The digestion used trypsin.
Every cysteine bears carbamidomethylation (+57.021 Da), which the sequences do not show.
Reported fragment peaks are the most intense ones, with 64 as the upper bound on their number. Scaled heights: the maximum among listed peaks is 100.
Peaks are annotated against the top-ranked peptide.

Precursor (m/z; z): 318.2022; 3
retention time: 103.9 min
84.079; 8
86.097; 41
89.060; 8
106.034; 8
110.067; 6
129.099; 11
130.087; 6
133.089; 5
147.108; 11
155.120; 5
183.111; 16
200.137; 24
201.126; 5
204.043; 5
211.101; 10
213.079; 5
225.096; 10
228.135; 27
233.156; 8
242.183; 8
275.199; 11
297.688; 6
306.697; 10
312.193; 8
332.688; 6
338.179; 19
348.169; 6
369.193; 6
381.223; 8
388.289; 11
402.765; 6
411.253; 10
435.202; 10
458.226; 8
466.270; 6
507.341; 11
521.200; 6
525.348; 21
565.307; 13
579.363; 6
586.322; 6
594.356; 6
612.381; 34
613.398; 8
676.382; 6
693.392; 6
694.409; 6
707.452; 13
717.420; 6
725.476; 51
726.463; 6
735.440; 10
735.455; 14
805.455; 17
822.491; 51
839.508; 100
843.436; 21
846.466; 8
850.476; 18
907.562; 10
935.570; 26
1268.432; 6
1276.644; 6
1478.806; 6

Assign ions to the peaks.
147.11: y1 +K | 275.20: y2 +K | 388.29: y3 +L | 525.35: y4 +H | 612.38: y5 +S | 306.70: y5++ | 725.48: y6 +L | 839.51: y7 +N | 228.14: b2 +LN | 565.31: b5 +LSH | 129.10: y1-H2O | 130.09: y1-NH3 | 507.34: y4-H2O | 594.36: y5-H2O | 297.69: y5-H2O++ | 707.45: y6-H2O | 822.49: y7-NH3 | 411.25: y7-H2O++ | 211.10: b2-NH3 | 200.14: a2 | 312.19: precursor-H2O+++ | 183.11: internal LS-H2O | 201.13: internal LS | 225.10: internal SH | 242.18: internal LK | 338.18: internal LSH | 466.27: internal SHLK | 84.08: K-NH3 immonium | 86.10: L/I immonium

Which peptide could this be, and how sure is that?
#1 LNLSHLKK, 99%

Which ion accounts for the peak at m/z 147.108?
m/z 147.108 is labelled y1, which refers to the last residue (K), charge 1+.

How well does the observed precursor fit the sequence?
From the calculated m/z, 318.2028, an error of -1.9 ppm follows.